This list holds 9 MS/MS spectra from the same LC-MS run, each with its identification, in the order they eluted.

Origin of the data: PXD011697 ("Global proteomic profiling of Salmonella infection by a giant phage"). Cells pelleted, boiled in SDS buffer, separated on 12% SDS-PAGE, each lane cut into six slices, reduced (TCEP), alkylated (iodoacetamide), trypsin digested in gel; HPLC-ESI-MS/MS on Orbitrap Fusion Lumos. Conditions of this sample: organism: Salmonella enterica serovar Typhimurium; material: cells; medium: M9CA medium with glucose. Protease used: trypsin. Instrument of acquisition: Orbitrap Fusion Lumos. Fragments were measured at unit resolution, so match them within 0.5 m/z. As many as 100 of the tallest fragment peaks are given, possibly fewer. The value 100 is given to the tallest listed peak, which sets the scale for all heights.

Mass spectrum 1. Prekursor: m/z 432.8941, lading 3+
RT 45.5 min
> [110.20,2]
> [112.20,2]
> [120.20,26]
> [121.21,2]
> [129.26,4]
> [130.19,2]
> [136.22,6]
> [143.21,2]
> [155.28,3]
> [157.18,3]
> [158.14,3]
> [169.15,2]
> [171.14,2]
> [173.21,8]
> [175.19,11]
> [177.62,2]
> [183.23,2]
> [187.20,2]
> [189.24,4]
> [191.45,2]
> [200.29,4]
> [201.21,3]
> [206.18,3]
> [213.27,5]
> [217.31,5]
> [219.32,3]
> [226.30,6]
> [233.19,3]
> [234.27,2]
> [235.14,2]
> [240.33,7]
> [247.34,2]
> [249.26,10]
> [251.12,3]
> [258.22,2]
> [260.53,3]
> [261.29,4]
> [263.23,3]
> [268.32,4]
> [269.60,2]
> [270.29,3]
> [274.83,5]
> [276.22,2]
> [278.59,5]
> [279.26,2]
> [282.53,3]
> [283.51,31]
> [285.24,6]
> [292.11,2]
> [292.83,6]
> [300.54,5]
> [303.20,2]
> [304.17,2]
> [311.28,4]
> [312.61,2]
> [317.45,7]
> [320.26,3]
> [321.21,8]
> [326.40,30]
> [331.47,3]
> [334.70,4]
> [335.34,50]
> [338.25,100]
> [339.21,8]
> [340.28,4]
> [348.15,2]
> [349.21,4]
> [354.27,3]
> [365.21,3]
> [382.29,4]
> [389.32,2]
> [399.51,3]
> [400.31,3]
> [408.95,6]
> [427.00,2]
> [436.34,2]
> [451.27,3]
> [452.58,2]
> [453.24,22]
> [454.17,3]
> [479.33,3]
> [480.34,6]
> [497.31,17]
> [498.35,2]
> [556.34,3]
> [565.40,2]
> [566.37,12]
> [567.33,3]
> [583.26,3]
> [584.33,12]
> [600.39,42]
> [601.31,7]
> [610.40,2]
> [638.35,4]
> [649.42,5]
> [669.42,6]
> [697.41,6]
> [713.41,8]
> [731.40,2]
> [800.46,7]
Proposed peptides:
#1 RKPDSLFDYR (prob. 99%)
Molecular formula: C58H89N17O17
Order not fixed by the main ion series: R1-K2
Peak annotations: y2+ 338.25, y4+ 600.39, immonium F 120.20, y3+ 453.24, b4+ 497.31, b5-H2O+ 566.37, b5+ 584.33, y1+ 175.19, b4++ 249.26, y5+ 713.41, y4+ 13C 601.31, y6+ 800.46, b2+ 285.24, b6+ 697.41, immonium Y 136.22, b3+ 382.29, a3+ 354.27, y3+ 13C 454.17, b4-H2O+ 479.33, b4+ 13C 498.35

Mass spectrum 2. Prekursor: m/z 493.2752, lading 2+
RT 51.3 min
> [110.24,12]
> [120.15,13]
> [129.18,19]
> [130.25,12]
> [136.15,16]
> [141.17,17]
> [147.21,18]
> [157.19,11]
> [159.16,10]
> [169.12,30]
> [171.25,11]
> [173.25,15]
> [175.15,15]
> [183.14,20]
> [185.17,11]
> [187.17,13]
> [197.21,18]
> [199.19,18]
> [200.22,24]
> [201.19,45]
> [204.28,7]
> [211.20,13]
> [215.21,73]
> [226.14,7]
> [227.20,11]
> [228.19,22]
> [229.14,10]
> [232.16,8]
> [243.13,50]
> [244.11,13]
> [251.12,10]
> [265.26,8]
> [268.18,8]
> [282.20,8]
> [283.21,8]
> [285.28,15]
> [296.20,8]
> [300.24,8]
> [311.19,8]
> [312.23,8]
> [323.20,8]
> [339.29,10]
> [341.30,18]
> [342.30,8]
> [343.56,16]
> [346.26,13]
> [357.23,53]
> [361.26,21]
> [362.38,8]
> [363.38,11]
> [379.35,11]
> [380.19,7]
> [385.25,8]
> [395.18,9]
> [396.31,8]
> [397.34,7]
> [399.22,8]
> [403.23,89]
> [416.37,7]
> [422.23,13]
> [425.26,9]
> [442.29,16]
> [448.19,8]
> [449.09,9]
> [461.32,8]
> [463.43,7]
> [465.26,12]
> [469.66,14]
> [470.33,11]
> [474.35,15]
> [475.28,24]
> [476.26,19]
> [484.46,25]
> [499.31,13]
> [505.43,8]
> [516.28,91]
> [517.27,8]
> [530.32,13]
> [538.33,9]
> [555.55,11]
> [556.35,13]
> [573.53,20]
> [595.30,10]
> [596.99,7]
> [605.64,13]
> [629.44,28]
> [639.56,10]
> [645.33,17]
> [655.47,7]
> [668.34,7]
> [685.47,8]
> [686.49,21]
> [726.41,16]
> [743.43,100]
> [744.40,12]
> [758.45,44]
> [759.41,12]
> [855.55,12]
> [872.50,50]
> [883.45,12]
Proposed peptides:
#1 LENLLGNGR (prob. 99%)
Molecular formula: C41H72N14O14
Order not fixed by the main ion series: none
Peak annotations: y7+ 743.43, y5+ 516.28, y4+ 403.23, a2+ 215.21, b3+ 357.23, b2+ 243.13, y8+ 872.50, y6+ 629.44, prec-H2O++ 484.46, y7-NH3+ or a7+ 726.41, y1+ 175.15, y5-NH3+ 499.31, y3+ 346.26, y7+ 13C 744.40, b4+ 470.33, b3-H2O+ 339.29, y5+ 13C 517.27, y2+ 232.16, b2-NH3+ 226.14

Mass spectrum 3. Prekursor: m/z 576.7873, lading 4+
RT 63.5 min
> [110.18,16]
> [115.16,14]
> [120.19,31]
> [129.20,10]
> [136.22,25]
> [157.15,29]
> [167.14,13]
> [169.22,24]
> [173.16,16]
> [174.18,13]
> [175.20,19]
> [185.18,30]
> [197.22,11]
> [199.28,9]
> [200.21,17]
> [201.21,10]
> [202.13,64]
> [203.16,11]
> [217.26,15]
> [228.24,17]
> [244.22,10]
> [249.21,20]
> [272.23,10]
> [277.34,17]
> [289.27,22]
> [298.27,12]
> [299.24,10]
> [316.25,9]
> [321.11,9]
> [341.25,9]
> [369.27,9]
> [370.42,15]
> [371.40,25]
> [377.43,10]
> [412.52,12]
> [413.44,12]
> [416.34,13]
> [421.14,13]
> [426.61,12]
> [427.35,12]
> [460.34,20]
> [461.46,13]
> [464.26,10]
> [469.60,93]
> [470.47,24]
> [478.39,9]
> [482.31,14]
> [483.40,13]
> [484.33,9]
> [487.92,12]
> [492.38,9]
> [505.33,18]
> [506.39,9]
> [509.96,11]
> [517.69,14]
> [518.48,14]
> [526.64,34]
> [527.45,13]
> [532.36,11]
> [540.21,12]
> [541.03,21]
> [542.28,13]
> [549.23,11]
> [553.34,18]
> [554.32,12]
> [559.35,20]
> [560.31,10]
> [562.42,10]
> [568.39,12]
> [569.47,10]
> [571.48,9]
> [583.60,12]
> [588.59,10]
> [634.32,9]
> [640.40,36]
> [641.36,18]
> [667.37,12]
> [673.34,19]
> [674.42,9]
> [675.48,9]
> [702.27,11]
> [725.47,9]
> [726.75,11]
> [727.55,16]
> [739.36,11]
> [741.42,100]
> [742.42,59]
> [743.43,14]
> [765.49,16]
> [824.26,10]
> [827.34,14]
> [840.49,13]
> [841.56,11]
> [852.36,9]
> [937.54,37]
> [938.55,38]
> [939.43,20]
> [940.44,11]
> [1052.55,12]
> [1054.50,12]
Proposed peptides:
#1 SNSPWSHC[+57.0215]ALLNPVTSHQLR (prob. 99%)
Molecular formula: C99H154N32O30S
Order not fixed by the main ion series: S1-N2, S3-L11, Q18-L19
Peak annotations: y6+ 741.42, y8++ 469.60, b2+ 202.13, y6+ 13C 742.42, y8+ 937.54, y5+ 640.40, y9++ 526.64, y1-H2O+ 157.15, y1+ 175.20, y5+ 13C 641.36, y4+ 553.34, immonium H 110.18, y3+ 416.34, y7+ 840.49

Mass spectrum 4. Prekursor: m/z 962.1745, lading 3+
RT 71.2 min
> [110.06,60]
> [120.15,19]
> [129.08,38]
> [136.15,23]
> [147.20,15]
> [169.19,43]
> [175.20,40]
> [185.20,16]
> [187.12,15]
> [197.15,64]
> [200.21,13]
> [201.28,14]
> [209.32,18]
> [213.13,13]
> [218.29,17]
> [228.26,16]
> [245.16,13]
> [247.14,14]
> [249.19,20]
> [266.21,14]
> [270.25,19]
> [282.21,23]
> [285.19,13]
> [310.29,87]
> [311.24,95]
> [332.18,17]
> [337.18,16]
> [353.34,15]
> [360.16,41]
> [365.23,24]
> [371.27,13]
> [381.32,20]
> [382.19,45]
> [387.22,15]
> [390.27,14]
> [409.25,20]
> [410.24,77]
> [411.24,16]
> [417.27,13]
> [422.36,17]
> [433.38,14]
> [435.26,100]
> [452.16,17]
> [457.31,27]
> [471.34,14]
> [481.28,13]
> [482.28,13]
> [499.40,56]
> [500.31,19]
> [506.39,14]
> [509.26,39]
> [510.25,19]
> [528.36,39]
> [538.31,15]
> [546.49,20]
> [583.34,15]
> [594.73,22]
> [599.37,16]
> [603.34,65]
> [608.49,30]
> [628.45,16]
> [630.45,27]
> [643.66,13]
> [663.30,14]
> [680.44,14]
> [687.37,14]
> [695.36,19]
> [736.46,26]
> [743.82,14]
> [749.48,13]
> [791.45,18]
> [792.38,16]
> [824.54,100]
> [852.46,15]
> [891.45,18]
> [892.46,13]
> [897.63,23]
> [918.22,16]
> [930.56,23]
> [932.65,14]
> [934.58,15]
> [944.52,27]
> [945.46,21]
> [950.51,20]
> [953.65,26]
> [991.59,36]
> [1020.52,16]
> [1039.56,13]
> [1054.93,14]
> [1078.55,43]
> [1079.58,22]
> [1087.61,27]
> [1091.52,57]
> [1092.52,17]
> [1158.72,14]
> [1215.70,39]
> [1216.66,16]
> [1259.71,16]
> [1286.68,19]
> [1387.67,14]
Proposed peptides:
#1 [-17.0265]-QAQVVMHDQAPALIIAHSTVYEPVRK (prob. 99%)
Molecular formula: C129H206N36O37S
Order not fixed by the main ion series: Q1-Q3, M6-H7, D8-Q9, P11-A12, T19-V20, P23-R25
Peak annotations: b3+ 311.24, b4+ 410.24, b17+++ 603.34, immonium H 110.06, b10+ 1091.52, y4+ 499.40, y9+ 1078.55, b5+ 509.26, y10+ 1215.70, y1-H2O+ 129.08, y8+ 991.59, y10++ 608.49, b12++ 630.45, y16++ 897.63, immonium Y 136.15, y9+ 13C 1079.58, b10++ 546.49, y4+ 13C 500.31, y11+ 1286.68, y6+ 791.45, b10+ 13C 1092.52, y10+ 13C 1216.66, b12+ 1259.71, y5+ 628.45, b9+ 1020.52, b4+ 13C 411.24, y1+ 147.20, y19++ 1054.93, y2-H2O+ 285.19, a5+ or y4-H2O+ 481.28

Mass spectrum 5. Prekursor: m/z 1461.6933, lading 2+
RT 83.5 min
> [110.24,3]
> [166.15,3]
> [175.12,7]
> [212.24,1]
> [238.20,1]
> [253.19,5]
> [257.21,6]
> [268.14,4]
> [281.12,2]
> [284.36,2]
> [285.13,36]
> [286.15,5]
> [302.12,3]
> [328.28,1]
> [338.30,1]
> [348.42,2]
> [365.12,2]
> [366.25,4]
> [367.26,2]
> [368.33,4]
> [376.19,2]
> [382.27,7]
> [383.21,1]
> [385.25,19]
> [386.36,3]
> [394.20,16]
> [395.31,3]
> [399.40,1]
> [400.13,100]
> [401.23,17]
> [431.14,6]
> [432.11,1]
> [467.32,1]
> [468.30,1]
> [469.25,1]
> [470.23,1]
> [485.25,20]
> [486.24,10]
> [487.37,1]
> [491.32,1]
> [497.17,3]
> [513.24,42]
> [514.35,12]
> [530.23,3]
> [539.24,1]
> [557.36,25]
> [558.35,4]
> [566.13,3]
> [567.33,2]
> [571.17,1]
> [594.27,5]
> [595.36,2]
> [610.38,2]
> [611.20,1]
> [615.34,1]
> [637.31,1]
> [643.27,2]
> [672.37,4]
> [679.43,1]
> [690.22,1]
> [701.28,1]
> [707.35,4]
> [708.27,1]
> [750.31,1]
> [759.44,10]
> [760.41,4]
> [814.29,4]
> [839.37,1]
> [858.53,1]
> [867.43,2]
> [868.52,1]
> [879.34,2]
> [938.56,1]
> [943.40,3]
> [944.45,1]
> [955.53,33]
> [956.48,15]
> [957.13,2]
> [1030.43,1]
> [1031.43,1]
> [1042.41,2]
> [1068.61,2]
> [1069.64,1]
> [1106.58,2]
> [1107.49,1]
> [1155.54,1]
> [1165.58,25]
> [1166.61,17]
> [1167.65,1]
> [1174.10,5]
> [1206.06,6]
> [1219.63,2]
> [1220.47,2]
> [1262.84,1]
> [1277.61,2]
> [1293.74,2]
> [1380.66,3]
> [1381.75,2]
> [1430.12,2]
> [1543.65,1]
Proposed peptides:
#1 FHDIPGM[+15.9949]EYLC[+57.0215]YSQPLPVSDATPLR (prob. 99%)
Molecular formula: C131H196N32O40S2
Order not fixed by the main ion series: F1-H2, G6-M7, C11-Y12, P15-L16, P17-V18, A21-T22, P23-L24
Peak annotations: b3+ 400.13, b4+ 513.24, b2+ 285.13, y9+ 955.53, y5+ 557.36, y11+ 1165.58, a4+ 485.25, y3+ 385.25, y11+ 13C 1166.61, b3+ 13C 401.23, y9+ 13C 956.48, b4+ 13C 514.35, y7+ 759.44, y1+ 175.12, b3-H2O+ 382.27, a2+ 257.21, y6+ 672.37, b2-NH3+ 268.14, y5+ 13C 558.35, b7+ 814.29, y7+ 13C 760.41, y3-NH3+ 368.33, y3+ 13C 386.36, y13+ 1380.66, b8+ 943.40, y12+ 1293.74, b5+ 610.38, b10+ 1219.63, b9+ 1106.58, y13+ 13C 1381.75, b10+ 13C 1220.47, b8+ 13C 944.45, b9+ 13C 1107.49, b3-H2O+ 13C 383.21, b5+ 13C 611.20

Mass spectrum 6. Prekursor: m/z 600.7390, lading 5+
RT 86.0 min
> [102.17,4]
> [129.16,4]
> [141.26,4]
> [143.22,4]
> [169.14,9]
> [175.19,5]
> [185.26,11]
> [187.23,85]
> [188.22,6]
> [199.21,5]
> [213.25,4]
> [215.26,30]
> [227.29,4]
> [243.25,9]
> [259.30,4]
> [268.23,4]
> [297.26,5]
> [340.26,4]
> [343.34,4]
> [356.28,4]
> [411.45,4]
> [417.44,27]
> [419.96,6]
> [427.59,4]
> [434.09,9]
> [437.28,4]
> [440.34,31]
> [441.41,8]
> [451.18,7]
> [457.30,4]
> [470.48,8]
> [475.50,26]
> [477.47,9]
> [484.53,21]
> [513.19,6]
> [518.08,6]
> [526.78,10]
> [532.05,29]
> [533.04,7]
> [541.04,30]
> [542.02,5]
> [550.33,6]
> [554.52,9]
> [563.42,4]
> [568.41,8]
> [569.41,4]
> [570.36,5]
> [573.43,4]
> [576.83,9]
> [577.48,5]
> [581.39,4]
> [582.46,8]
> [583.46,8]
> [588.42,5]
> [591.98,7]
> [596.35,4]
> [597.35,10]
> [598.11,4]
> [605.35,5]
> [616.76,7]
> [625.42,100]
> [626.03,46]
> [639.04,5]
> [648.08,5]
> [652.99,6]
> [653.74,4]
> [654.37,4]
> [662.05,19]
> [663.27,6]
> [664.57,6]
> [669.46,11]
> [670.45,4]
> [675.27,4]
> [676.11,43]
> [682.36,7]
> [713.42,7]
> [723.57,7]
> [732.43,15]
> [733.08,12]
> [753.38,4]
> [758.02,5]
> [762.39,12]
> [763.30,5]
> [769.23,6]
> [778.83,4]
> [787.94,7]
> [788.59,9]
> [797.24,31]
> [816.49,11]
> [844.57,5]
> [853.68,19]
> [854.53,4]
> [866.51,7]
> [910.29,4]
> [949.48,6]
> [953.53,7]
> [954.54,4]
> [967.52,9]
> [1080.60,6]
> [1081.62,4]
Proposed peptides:
#1 TLPAVNKGDALTLLELTPAQHFTKPPAR (prob. 99%)
Molecular formula: C136H223N37O39
Order not fixed by the main ion series: T1-L2, P3-N6, K7-A10, T12-L13, A19-Q20, P26-A27
Peak annotations: y11++ 625.42, a2+ 187.23, y12++ 676.11, y14++ 797.24, y4+ 440.34, b11++ 541.04, b2+ 215.26, y14+++ or b11-H2O++ 532.05, b10++ 484.53, y15++ 853.68, y13++ 732.43, y7+ 816.49, y6+ 669.46, prec-H2O^5 597.35, b10+ 967.52, y8++ 477.47, y10++ 576.83, y4+ 13C 441.41, y5+ 568.41, y8+ 953.53, b11+ 1080.60, y1+ 175.19, b6+ 596.35, y5+ 13C 569.41, y6+ 13C 670.45, y8+ 13C 954.54, y3+ 343.34

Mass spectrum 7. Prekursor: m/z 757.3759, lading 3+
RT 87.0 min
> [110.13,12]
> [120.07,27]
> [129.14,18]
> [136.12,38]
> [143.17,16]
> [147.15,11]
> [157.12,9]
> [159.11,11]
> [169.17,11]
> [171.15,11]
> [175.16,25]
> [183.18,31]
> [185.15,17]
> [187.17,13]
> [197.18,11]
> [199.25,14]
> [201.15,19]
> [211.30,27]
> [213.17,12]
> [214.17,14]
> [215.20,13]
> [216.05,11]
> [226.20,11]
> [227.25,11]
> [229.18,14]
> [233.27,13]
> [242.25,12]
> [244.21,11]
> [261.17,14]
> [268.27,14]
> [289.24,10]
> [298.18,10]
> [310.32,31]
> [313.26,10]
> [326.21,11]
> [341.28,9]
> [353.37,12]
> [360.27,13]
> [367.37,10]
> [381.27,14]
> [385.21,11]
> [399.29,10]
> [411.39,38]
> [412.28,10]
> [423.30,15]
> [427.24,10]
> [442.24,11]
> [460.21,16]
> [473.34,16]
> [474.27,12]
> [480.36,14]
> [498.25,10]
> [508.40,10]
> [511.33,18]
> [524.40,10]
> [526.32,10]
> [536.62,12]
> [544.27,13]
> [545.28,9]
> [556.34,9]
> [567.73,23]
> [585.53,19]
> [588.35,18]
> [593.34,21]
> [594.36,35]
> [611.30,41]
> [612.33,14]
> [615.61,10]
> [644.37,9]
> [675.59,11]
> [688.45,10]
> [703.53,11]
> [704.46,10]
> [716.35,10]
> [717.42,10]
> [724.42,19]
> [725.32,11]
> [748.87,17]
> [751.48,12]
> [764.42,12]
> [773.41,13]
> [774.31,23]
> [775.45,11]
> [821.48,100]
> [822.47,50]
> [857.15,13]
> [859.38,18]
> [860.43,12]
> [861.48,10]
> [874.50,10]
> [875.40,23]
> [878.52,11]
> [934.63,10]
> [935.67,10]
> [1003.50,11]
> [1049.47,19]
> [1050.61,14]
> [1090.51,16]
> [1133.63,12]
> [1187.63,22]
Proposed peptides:
#1 SGGSSSVSDISGSLDLPLSTTFR (prob. 90%)
Molecular formula: C95H156N26O38
Order not fixed by the main ion series: S1-G12, S13-D15, T21-F22
Peak annotations: y7+ 821.48, y7+ 13C 822.47, y5+ 611.30, y7++ 411.39, immonium F 120.07, y1+ 175.16, y5-H2O+ 593.34, y6+ 724.42, b10-H2O+ 859.38, b12++ 511.33, b13-H2O+ 1090.51, y3+ 423.30, a4+ 261.17, y5+ 13C 612.33, b7-H2O+ 544.27, b10-H2O+ 13C 860.43, b12-H2O+ 1003.50, y4+ 524.40, y8+ 934.63, y1-H2O+ 157.12

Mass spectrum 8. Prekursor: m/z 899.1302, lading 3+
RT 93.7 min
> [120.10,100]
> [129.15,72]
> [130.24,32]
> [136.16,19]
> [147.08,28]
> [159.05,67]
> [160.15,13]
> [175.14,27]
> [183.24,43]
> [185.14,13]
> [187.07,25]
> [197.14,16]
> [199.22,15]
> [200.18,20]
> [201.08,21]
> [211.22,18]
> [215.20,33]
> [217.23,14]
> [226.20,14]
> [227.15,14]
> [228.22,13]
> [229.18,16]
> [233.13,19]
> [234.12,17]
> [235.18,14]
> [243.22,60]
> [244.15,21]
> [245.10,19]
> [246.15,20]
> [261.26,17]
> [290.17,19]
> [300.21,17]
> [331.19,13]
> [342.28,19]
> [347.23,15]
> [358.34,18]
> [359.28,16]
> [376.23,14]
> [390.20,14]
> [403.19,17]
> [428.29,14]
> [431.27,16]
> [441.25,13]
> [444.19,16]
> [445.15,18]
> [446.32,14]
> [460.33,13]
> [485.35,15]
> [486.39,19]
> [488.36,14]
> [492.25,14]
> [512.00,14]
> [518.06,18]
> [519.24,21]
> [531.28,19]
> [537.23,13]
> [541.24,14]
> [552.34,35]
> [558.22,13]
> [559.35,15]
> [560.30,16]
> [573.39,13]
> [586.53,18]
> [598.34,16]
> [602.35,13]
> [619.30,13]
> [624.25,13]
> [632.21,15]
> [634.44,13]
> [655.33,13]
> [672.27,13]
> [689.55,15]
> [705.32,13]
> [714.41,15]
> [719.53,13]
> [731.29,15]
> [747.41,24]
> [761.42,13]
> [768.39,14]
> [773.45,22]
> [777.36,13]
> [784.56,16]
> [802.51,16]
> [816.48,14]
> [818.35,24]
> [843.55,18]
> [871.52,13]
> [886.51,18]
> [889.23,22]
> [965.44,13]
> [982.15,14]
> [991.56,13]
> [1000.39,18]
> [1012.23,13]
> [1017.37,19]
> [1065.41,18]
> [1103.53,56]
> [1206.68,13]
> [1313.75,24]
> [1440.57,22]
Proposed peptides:
#1 AAM[+15.9949]LQTGEAQFAFPIPYEQAALLAK (prob. 99%)
Molecular formula: C124H191N29O36S
Order not fixed by the main ion series: A1-M3, G7-E8, A9-Q10, F11-F13, P14-I15, P16-Y17, Q19-A21, L23-A24
Peak annotations: immonium F 120.10, y1-H2O+ 129.15, y10+ 1103.53, y10++ 552.34, y1+ 147.08, y12+ 1313.75, b8+ 818.35, y2-NH3+ 201.08, b3+ 290.17, immonium Y 136.16, b5+ 531.28, b10+ 1017.37, y8+ 843.55, b10-NH3+ 1000.39, b4+ 403.19, y4+ 444.19, b14-H2O++ or y13++ 731.29, y7+ 714.41, b6+ 632.21, b7-NH3+ 672.27, b18++ 991.56, y3+ 331.19

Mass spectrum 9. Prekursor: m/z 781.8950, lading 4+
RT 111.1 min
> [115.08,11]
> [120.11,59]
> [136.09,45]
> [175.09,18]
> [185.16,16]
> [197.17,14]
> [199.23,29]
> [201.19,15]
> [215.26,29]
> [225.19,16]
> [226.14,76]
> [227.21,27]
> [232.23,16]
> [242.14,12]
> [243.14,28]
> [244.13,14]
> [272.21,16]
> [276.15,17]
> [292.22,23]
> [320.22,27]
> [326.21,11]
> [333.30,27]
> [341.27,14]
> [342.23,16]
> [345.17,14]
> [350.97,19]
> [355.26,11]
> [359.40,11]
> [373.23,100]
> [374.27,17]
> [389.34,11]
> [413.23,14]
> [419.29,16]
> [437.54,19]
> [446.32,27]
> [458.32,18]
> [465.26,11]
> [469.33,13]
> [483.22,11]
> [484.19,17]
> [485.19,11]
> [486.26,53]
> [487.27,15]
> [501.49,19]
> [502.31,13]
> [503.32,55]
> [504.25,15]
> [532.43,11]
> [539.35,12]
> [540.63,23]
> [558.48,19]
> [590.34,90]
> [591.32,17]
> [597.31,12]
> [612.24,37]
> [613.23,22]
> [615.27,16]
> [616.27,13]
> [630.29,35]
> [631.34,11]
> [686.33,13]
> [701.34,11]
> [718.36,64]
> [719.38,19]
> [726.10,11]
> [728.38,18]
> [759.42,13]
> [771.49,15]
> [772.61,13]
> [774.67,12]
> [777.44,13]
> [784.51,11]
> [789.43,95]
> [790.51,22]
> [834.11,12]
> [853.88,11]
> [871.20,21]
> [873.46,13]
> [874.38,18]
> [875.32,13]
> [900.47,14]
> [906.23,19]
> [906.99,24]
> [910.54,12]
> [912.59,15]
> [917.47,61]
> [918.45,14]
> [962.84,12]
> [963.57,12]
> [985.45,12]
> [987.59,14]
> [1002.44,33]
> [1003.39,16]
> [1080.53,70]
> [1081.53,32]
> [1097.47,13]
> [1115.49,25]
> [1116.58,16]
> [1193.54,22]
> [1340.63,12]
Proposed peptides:
#1 ELGSNEPFQLLETTPQFIYQAQSGLTGR (prob. 99%)
Molecular formula: C139H214N36O46
Order not fixed by the main ion series: E1-L2, G3-E6, P7-F8, L11-T13, T14-F17
Peak annotations: y8+ 789.43, y6+ 590.34, y10+ 1080.53, y7+ 718.36, y9+ 917.47, immonium F 120.11, y5+ 503.32, y5-NH3+ 486.26, immonium Y 136.09, b6-H2O+ 612.24, b6+ 630.29, b9+ 1002.44, y10+ 13C 1081.53, b2+ 243.14, y4+ 446.32, y3+ 333.30, b10+ 1115.49, y8+ 13C 790.51, y11+ 1193.54, y7+ 13C 719.38, y1+ 175.09, b8+ 874.38, b5-NH3+ 484.19, y6+ 13C 591.32, b9+ 13C 1003.39, b10+ 13C 1116.58, y2+ 232.23, a3+ 272.21, b14-H2O++ or y8-H2O+ 771.49, y5-NH3+ 13C 487.27, y5+ 13C 504.25, y9+ 13C 918.45, y9-NH3+ 900.47, prec-H2O++++ 777.44, b9-NH3+ 985.45, y11++ 597.31, y15++ 834.11, y7-NH3+ 701.34, b5-H2O+ 483.22, b6+ 13C 631.34